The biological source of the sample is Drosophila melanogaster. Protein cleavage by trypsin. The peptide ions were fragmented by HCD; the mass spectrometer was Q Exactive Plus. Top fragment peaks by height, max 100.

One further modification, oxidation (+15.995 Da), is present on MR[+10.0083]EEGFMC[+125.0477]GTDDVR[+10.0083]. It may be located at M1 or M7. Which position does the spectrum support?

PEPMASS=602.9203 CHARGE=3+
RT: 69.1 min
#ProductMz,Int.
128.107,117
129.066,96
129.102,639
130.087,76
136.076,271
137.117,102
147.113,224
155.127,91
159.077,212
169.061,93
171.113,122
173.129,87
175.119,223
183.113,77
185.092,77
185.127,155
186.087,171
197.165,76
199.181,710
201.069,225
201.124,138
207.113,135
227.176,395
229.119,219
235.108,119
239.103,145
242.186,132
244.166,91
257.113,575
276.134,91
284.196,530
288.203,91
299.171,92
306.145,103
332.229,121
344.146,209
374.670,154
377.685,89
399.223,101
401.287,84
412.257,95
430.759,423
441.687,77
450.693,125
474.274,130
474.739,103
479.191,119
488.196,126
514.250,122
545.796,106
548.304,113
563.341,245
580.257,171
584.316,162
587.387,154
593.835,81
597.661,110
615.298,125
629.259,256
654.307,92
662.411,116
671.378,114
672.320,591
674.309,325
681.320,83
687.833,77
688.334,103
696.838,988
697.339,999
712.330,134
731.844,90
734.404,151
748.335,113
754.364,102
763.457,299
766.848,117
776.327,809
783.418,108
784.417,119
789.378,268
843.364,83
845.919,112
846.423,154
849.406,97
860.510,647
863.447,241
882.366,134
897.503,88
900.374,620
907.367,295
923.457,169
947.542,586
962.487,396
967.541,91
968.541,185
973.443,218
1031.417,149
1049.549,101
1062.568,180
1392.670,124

With the modification on M1 there is a fit to b5 at 629.259, b6 at 776.327 and y8 at 1031.417; with it on M7 there is not. Answer: M1 (M[+15.9949]R[+10.0083]EEGFMC[+125.0477]GTDDVR[+10.0083]).

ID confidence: 0.99
Explained peaks:
mz,ion
776.327,b6
900.374,y7
672.320,y6
284.196,y2
907.367,b7
629.259,b5
185.127,y1
1031.417,y8
882.366,y7-H2O
712.330,b6-CH4SO
615.298,y5
450.693,y7²⁺
514.250,y4
748.335,a6
399.223,y3
654.307,y6-H2O
843.364,b7-CH4SO
441.687,y7-H2O²⁺